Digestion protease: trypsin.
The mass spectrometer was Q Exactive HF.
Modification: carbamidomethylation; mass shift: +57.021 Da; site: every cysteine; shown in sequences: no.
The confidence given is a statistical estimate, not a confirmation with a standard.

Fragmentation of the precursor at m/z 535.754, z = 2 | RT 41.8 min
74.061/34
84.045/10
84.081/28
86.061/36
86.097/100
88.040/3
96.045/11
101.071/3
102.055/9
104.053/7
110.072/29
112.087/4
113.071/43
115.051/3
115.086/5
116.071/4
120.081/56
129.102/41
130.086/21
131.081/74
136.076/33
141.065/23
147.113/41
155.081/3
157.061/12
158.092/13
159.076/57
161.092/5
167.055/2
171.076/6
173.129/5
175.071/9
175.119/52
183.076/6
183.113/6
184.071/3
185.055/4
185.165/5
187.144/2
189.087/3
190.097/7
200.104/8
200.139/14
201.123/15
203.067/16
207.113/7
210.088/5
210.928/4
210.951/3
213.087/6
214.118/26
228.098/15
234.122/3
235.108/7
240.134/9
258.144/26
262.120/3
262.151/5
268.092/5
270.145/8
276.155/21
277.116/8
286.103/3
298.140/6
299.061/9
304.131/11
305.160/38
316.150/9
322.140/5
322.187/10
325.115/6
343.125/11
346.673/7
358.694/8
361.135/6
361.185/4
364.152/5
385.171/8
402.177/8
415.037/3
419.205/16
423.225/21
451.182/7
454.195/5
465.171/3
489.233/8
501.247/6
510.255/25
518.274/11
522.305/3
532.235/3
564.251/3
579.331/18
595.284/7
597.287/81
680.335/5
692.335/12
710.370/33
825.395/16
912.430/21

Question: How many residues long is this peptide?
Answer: Residues: 10.

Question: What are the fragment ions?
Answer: 147.113: y1 +K, 276.155: y2 +E, 423.225: y3 +F, 510.255: y4 +S, 597.287: y5 +S, 710.370: y6 +I, 825.395: y7 +D, 912.430: y8 +S, 159.076: b2 +GT, 361.135: b4 +SD, 129.102: y1-H2O, 130.086: y1-NH3, 258.144: y2-H2O, 141.065: b2-H2O, 228.098: b3-H2O, 343.125: b4-H2O, 131.081: a2, 157.061: internal-SS-H2O, 161.092: internal-TS-CO, 171.076: internal-TS-H2O, 173.129: internal-IS-CO, 175.071: internal-SS, 183.113: internal-IS-H2O, 185.055: internal-SD-H2O, 189.087: internal-TS, 201.123: internal-IS, 203.067: internal-SD, 207.113: internal-SF-CO, 235.108: internal-SF, 277.116: internal-FE, 298.140: internal-SDI-H2O, 304.131: internal-SSF-H2O, 316.150: internal-SDI, 322.140: internal-SSF, 364.152: internal-SFE, 451.182: internal-SSFE, 74.061: imm T, 84.045: imm E-H2O, 84.081: imm K-NH3, 86.097: imm L/I, 88.040: imm D, 102.055: imm E, 120.081: imm F

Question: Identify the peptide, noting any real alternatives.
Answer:
1. GTSDISSFEK - 0.99

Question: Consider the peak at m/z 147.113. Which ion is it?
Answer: At m/z 147.113 the ion is y1, which denotes the last residue (K), charge 1+.

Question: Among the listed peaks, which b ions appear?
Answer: b2 and b4.

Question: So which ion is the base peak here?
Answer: m/z 86.097 is due to imm L/I, that is, the immonium ion of leucine or isoleucine.

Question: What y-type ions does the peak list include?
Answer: y1, y2, y3, y4, y5, y6, y7 and y8.